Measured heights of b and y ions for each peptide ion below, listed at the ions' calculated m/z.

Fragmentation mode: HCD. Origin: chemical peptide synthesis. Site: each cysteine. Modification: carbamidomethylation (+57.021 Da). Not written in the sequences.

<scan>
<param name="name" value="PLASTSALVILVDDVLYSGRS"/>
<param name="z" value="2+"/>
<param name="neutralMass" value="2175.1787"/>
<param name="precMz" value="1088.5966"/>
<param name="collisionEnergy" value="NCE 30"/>
<mass_to_charge>211.144 282.181 369.213 406.204 470.261 557.293 569.268 628.330 682.352 741.414 781.420 840.483 896.447 1011.474 1110.543 1223.627 1336.711 1435.779 1548.863</mass_to_charge>
<intensity>43 44 18 20 25 23 23 31 21 25 25 56 21 36 41 64 100 52 28</intensity>
<ion>"b(2)+" "b(3)+" "b(4)+" "y(4)+" "b(5)+" "b(6)+" "y(5)+" "b(7)+" "y(6)+" "b(8)+" "y(7)+" "b(9)+" "y(8)+" "y(9)+" "y(10)+" "y(11)+" "y(12)+" "y(13)+" "y(14)+"</ion>
</scan>

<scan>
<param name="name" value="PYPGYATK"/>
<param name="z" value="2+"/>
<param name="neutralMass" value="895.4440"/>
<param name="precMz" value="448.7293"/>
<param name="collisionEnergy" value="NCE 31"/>
<mass_to_charge>147.113 248.160 261.123 318.671 319.198 482.261 539.282 636.335 799.398</mass_to_charge>
<intensity>3 5 16 11 5 4 8 100 11</intensity>
<ion>"y(1)+" "y(2)+" "b(2)+" "y(6)++" "y(3)+" "y(4)+" "y(5)+" "y(6)+" "y(7)+"</ion>
</scan>

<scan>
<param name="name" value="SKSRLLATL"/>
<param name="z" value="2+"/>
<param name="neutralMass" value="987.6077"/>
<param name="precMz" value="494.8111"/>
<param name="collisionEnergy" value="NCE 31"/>
<mass_to_charge>132.102 216.134 233.150 304.187 343.221 378.740 429.264 451.295 459.267 572.352 685.436 756.473 773.488 857.520</mass_to_charge>
<intensity>45 14 68 3 12 21 36 9 10 12 47 100 85 31</intensity>
<ion>"y(1)+" "b(2)+" "y(2)+" "y(3)+" "b(6)++" "b(7)++" "b(8)++" "y(8)++" "b(4)+" "b(5)+" "b(6)+" "b(7)+" "y(7)+" "b(8)+"</ion>
</scan>

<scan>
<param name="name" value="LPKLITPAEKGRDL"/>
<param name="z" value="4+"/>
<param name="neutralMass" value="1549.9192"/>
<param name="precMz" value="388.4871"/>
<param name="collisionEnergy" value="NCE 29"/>
<mass_to_charge>211.144 294.677 295.831 339.239 359.198 394.717 443.243 447.601 452.323 460.251 473.949 479.952 493.767 550.309 565.407 588.346 606.851 670.898 717.389 788.426 885.479 986.527 1099.611</mass_to_charge>
<intensity>1 3 10 13 2 12 100 11 10 20 4 37 31 13 5 17 35 20 20 16 20 7 2</intensity>
<ion>"b(2)+" "y(5)++" "y(8)+++" "b(3)+" "y(6)++" "y(7)++" "y(8)++" "y(12)+++" "b(4)+" "y(4)+" "b(13)+++" "y(13)+++" "y(9)++" "y(10)++" "b(5)+" "y(5)+" "y(11)++" "y(12)++" "y(6)+" "y(7)+" "y(8)+" "y(9)+" "y(10)+"</ion>
</scan>

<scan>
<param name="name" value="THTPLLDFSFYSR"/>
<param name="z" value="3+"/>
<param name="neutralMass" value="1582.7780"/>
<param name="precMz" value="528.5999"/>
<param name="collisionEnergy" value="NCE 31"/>
<mass_to_charge>175.119 239.114 262.151 286.645 332.195 340.162 389.708 403.695 425.214 437.214 550.298 572.283 659.315 663.382 673.343 778.409 806.383 921.410 925.478 1012.510 1034.494</mass_to_charge>
<intensity>8 29 15 5 2 38 3 2 61 2 46 77 100 8 2 42 32 31 4 2 2</intensity>
<ion>"y(1)+" "b(2)+" "y(2)+" "y(4)++" "b(6)++" "b(3)+" "b(7)++" "y(6)++" "y(3)+" "b(4)+" "b(5)+" "y(4)+" "y(5)+" "b(6)+" "y(11)++" "b(7)+" "y(6)+" "y(7)+" "b(8)+" "b(9)+" "y(8)+"</ion>
</scan>

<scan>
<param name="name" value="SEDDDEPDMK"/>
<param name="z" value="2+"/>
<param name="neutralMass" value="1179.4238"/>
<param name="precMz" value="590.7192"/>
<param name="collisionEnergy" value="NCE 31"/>
<mass_to_charge>147.113 217.082 278.153 332.109 393.180 447.136 490.233 562.163 619.276 691.205 734.303 849.329 964.356 1093.399</mass_to_charge>
<intensity>7 55 25 10 4 4 54 2 14 2 18 21 100 2</intensity>
<ion>"y(1)+" "b(2)+" "y(2)+" "b(3)+" "y(3)+" "b(4)+" "y(4)+" "b(5)+" "y(5)+" "b(6)+" "y(6)+" "y(7)+" "y(8)+" "y(9)+"</ion>
</scan>

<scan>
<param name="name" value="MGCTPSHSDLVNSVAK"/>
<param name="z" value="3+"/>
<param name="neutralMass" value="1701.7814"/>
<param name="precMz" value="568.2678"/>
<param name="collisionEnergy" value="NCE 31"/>
<mass_to_charge>147.113 189.069 218.150 317.218 349.100 404.250 518.293 535.285 578.801 617.362 627.328 677.852 730.446 757.867 786.378 845.473 932.505 1069.564 1156.596 1253.648</mass_to_charge>
<intensity>8 13 11 2 8 3 8 14 7 5 57 35 6 18 100 6 18 2 4 11</intensity>
<ion>"y(1)+" "b(2)+" "y(2)+" "y(3)+" "b(3)+" "y(4)+" "y(5)+" "y(10)++" "y(11)++" "y(6)+" "y(12)++" "y(13)++" "y(7)+" "y(14)++" "y(15)++" "y(8)+" "y(9)+" "y(10)+" "y(11)+" "y(12)+"</ion>
</scan>

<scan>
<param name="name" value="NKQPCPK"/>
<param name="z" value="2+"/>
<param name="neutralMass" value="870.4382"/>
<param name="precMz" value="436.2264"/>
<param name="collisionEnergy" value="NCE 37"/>
<mass_to_charge>147.113 243.145 244.166 371.204 379.205 404.196 501.249 629.308 757.403</mass_to_charge>
<intensity>17 22 100 15 5 31 67 4 3</intensity>
<ion>"y(1)+" "b(2)+" "y(2)+" "b(3)+" "y(6)++" "y(3)+" "y(4)+" "y(5)+" "y(6)+"</ion>
</scan>

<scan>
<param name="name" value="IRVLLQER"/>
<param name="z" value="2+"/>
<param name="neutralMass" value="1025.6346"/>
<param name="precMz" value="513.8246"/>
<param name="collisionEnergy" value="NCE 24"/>
<mass_to_charge>175.119 270.192 369.261 432.220 482.345 545.304 595.429 658.388 723.488 757.457 852.530</mass_to_charge>
<intensity>100 27 6 6 12 16 30 25 29 73 96</intensity>
<ion>"y(1)+" "b(2)+" "b(3)+" "y(3)+" "b(4)+" "y(4)+" "b(5)+" "y(5)+" "b(6)+" "y(6)+" "b(7)+"</ion>
</scan>